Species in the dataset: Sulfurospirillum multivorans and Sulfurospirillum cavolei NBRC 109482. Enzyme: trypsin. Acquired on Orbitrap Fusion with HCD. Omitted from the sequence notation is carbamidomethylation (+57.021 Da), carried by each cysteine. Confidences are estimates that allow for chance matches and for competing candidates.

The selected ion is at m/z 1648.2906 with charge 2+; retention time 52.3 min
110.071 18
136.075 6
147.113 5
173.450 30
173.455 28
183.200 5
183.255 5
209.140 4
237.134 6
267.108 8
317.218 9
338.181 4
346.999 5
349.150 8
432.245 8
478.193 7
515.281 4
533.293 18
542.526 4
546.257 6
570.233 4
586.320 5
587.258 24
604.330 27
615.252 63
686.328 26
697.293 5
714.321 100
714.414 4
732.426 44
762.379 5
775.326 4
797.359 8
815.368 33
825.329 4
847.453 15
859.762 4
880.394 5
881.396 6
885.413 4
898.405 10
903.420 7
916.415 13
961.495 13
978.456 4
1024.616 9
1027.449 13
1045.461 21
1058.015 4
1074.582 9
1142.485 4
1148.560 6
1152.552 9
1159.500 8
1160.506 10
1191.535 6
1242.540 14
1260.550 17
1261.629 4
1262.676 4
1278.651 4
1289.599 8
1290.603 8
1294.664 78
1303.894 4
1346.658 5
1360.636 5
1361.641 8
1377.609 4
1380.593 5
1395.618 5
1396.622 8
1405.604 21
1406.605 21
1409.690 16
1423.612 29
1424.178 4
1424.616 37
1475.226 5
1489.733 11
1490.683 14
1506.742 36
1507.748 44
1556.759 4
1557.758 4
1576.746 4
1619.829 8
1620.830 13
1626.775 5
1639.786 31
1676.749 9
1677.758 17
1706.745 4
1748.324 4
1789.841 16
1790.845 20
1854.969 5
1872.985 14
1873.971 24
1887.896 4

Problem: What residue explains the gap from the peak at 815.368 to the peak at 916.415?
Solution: Spacing 101.047 -> threonine (T), residue mass 101.048.

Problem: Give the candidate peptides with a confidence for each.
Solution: ANYEHVTTENTYPGVLPN[+0.9840]GYLNDKATDVAK
Probability correct: 0.98

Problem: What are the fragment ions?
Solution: y1+ 147.113; y3+ 317.218; y4+ 432.245; y5+ 533.293; y6+ 604.330; y7+ 732.426; y8+ 847.453; y9+ 961.495; y10+ 1074.582; y12+ 1294.664; y13+ 1409.690; y14+ 1506.742; y15+ 1619.829; y18+ 1872.985; b3+ 349.150; b4+ 478.193; b5+ 615.252; b6+ 714.321; b7+ 815.368; b8+ 916.415; b9+ 1045.461; b10+ 1159.500; b11+ 1260.550; b12+ 1423.612; b15+ 1676.749; b16+ 1789.841; y5-H2O+ 515.281; y6-H2O+ 586.320; y7-H2O+ 714.414; y18-H2O+ 1854.969; b6-NH3+ 697.293; b7-H2O+ 797.359; b8-H2O+ 898.405; b9-H2O+ 1027.449; b10-NH3+ 1142.485; b11-H2O+ 1242.540; b12-H2O+ 1405.604; a5+ 587.258; a6+ 686.328; a12+ 1395.618; precursor-NH3++ 1639.786; HV-CO internal 209.140; HV internal 237.134; EH internal 267.108; HVT internal 338.181; PN[+0.9840]GYL internal 546.257; imm. H 110.071; imm. Y 136.075; b10+ M+1 1160.506; a12+ M+1 1396.622; b12-H2O+ M+1 1406.605; b12+ M+1 1424.616; y14+ M+1 1507.748; y15+ M+1 1620.830; b15+ M+1 1677.758; b16+ M+1 1790.845

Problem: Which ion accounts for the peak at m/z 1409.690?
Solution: m/z 1409.690 is labelled y13+, which refers to the last 13 residues (NGYLNDKATDVAK), charge 1+.